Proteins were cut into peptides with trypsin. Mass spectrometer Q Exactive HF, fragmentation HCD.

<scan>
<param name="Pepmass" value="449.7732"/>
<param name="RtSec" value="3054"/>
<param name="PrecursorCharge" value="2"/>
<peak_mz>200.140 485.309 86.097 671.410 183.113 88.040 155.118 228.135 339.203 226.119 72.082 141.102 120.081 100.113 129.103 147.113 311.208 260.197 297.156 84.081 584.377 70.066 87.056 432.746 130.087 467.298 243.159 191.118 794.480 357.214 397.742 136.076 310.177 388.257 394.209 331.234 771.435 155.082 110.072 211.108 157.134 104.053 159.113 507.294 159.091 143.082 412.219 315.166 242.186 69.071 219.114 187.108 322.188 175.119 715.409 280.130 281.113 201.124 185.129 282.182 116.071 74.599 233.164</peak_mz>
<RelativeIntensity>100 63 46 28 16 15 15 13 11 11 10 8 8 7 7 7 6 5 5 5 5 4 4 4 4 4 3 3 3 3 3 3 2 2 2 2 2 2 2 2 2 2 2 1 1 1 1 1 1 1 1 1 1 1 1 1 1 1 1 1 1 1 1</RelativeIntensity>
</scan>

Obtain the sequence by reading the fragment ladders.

At charge 2+, a precursor m/z of 449.7732 gives a neutral mass of 897.532 Da.

y series, read from the C-terminus, starting from water plus a proton (19.018):
y1 147.113: +128.095 = K
y2 260.197: +113.084 = L/I
y3 331.234: +71.037 = A
y4 388.257: +57.023 = G
y5 485.309: +97.052 = P
y6 584.377: +99.068 = V
y7 671.410: +87.033 = S
Last y -> MH+ (whole peptide): 227.13 = a gap (could be A + R, or L/I + N, or Q + V, in either order)

b series | from N-terminus | start H+ (1.007):
b2 228.135: +227.128 = a gap (could be A + R, or L/I + N, or Q + V, in either order)
b3 315.166: +87.031 = S

Together the steps give <gap 227.128>SVPGALK, with each open stretch written as its mass. L is written for L/I.

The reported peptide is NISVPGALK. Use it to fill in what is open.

The gap of 227.128 is NI, calculated 227.127.
Whole peptide: calculated 897.528 Da, measured 897.532.

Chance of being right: 99%
Fragment assignments: 70.066: imm P | 72.082: imm V | 84.081: imm K-NH3 | 86.097: imm L/I | 87.056: a1+ | 129.103: y1-H2O+ | 130.087: y1-NH3+ | 147.113: y1+ | 155.082: int. PG | 157.134: int. AL-CO | 159.113: int. SV-CO | 183.113: int. IS-H2O | 185.129: int. AL | 187.108: int. SV | 200.140: a2+ | 201.124: int. IS | 211.108: b2-NH3+ | 226.119: int. PGA | 228.135: b2+ | 242.186: y2-H2O+ | 243.159: y5++ | 260.197: y2+ | 297.156: b3-H2O+ | 315.166: b3+ | 331.234: y3+ | 339.203: int. PGAL | 388.257: y4+ | 485.309: y5+ | 584.377: y6+ | 671.410: y7+